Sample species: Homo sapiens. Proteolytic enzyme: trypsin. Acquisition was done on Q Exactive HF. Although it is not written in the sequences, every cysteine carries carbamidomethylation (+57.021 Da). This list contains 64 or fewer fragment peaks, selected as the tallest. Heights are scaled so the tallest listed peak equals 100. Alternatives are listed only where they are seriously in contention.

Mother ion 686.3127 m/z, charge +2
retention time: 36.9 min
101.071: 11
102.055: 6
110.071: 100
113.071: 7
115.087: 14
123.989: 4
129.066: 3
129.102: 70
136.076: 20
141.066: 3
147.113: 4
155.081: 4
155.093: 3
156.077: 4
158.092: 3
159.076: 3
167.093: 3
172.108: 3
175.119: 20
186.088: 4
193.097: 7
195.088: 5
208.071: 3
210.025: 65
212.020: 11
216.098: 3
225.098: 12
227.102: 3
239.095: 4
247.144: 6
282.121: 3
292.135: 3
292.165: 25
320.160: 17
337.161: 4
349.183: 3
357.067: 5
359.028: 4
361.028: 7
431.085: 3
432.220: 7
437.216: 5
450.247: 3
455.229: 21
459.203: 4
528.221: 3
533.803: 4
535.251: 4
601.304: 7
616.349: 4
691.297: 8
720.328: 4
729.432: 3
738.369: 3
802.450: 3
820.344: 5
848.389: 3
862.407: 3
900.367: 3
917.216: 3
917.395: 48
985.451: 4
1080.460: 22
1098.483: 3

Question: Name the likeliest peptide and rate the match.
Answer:
- YKYPEGSDQER 99%

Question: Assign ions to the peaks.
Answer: 101.071 Imm-Q | 102.055 Imm-E | 136.076 Imm-Y | 158.092 y1-NH3 | 175.119 y1 | 292.165 b2 | 432.220 y3 | 437.216 b3-H2O | 455.229 b3 | 459.203 y8 2+ | 535.251 b4-NH3 | 691.297 y6 | 720.328 b6-H2O | 820.344 y7 | 900.367 y8-NH3 | 917.395 y8 | 1080.460 y9